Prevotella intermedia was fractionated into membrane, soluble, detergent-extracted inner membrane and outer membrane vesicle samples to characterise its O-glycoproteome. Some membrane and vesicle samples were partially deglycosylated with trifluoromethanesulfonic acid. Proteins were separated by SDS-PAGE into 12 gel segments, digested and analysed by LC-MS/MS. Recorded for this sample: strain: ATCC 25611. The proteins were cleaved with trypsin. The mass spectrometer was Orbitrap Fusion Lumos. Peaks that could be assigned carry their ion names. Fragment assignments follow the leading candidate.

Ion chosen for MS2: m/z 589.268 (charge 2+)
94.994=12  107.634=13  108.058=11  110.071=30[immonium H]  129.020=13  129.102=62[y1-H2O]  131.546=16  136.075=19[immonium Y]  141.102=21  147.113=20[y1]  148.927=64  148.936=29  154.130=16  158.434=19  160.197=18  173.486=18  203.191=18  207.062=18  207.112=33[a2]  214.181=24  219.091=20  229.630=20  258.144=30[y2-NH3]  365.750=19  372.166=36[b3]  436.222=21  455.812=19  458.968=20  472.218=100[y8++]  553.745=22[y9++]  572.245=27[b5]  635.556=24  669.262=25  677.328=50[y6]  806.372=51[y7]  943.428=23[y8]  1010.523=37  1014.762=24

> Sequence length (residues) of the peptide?
A total of 10 residues.

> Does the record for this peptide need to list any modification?
None to report.

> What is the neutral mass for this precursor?
The calculation (m/z − 1.00728) × 2 returns 1176.521 Da.

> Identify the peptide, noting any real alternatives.
AYHEAMAEQK (confidence 99%)

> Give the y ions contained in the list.
y1, y6, y7, y8 and y9.

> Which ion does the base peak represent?
Peak at m/z 472.218, assigned y8++: the last 8 residues (HEAMAEQK), charge 2+.

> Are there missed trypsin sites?
Zero missed sites.